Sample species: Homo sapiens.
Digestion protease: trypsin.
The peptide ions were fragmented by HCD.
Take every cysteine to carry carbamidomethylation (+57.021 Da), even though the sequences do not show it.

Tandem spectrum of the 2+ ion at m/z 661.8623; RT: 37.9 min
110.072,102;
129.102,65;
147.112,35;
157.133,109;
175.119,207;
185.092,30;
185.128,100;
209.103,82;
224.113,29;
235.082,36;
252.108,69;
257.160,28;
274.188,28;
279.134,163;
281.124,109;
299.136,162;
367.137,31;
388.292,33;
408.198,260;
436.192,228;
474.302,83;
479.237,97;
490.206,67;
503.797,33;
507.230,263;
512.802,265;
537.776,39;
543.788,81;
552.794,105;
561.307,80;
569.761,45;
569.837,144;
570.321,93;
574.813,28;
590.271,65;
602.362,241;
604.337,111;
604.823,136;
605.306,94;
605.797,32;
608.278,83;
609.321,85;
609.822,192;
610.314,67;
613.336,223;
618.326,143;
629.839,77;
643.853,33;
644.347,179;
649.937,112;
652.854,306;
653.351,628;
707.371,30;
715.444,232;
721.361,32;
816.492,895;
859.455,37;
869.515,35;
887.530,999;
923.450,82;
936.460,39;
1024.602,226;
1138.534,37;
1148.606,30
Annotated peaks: [(887.530, "y8"), (816.492, "y7"), (653.351, "p-NH3^2"), (652.854, "p-H2O^2"), (512.802, "y9^2"), (507.230, "b5"), (408.198, "a4"), (602.362, "y5"), (715.444, "y6"), (436.192, "b4"), (1024.602, "y9"), (613.336, "y11^2"), (175.119, "y1"), (299.136, "b3"), (604.823, "y11-NH3^2"), (604.337, "y11-H2O^2"), (281.124, "b3-H2O"), (110.072, "H immonium"), (479.237, "a5"), (608.278, "b6"), (474.302, "y4"), (209.103, "internal-HA"), (561.307, "y10-NH3^2"), (252.108, "internal-NH"), (490.206, "b5-NH3"), (590.271, "b6-H2O"), (936.460, "b9"), (869.515, "y8-H2O"), (503.797, "y9-H2O^2"), (721.361, "b7"), (1148.606, "b11"), (185.092, "b2"), (224.113, "internal-NH-CO"), (574.813, "b11^2"), (274.188, "y2"), (257.160, "y2-NH3")]
Best candidate: PSNHATIQSIVR, probability 99%
Molecular formula: C56H95N19O18 | Theoretical neutral mass: 1321.7102 Da | Precursor mass error: -0.2 ppm | Bonds covered: 11 of 11 | Observed mass: 1321.710 Da